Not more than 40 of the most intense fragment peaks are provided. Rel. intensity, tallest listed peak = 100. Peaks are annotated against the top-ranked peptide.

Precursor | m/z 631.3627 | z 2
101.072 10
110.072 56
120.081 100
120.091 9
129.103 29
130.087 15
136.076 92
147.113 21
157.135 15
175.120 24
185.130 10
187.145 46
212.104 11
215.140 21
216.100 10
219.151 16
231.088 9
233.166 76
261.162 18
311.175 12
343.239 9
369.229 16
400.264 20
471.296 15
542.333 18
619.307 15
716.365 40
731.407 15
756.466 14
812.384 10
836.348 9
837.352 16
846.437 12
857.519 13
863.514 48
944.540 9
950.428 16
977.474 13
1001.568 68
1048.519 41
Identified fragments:
| m/z | ion |
|---|---|
| 147.113 | y1 +K |
| 343.239 | y3 +PV |
| 400.264 | y4 +G |
| 471.296 | y5 +A |
| 542.333 | y6 +A |
| 756.466 | y8 +TL |
| 857.519 | y9 +T |
| 944.540 | y10 +S |
| 1001.568 | y11 +G |
| 261.162 | b2 +FL |
| 129.103 | y1-H2O |
| 130.087 | y1-NH3 |
| 233.166 | a2 |
| 120.081 | imm(F) |
Putative peptide: FLGSTTLAAGPVK
How sure: near certain, 99%
Precursor mass error: +2.4 ppm | Bonds covered: 9 of 12 | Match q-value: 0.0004 | Protein match: D-arabinono-1,4-lactone oxidase (ALO1, P54783) | Position in protein: 453-465 | Species: Saccharomyces cerevisiae | Measured neutral mass: 1260.711 Da | Cleavage: one end was not made by the enzyme | Order not fixed by the main ion series: F1-L2, T6-L7, P11-V12

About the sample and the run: The specimen is from Saccharomyces cerevisiae. The sample: material: mitochondria; genotype: fmp40 deletion; method: Orbitrap Exploris 480, DDA positive mode. Proteolysis was carried out with trypsin. Precursor fragmentation: HCD.